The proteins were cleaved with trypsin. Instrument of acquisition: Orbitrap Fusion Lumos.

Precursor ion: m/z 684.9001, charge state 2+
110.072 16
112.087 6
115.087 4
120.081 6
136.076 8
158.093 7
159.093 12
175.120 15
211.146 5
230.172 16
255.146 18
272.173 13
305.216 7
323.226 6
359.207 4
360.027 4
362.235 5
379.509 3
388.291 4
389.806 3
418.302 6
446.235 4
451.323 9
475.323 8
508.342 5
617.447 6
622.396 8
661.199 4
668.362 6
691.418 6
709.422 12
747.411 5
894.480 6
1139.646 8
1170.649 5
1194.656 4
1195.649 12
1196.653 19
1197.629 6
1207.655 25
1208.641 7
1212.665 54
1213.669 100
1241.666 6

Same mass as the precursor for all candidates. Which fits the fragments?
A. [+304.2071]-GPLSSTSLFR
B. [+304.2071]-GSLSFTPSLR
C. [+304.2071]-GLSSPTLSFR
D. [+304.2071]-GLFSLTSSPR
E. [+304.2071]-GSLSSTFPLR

[+304.2071]-GLFSLTSSPR, option D. b and y ions matched to peaks: 3 for A, 3 for B, 5 for C, 11 for D and 3 for E.

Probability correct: 99%
Interpreted peaks: 175.12 y1 | 272.17 y2 | 359.21 y3 | 446.24 y4 | 747.41 y7 | 894.48 y8 | 362.24 b1 | 475.32 b2 | 622.40 b3 | 709.42 b4 | 1194.66 b9 | 158.09 y1-NH3 | 255.15 y2-NH3 | 691.42 b4-H2O | 112.09 imm R-NH3 | 120.08 imm F | 305.22 cleaved tag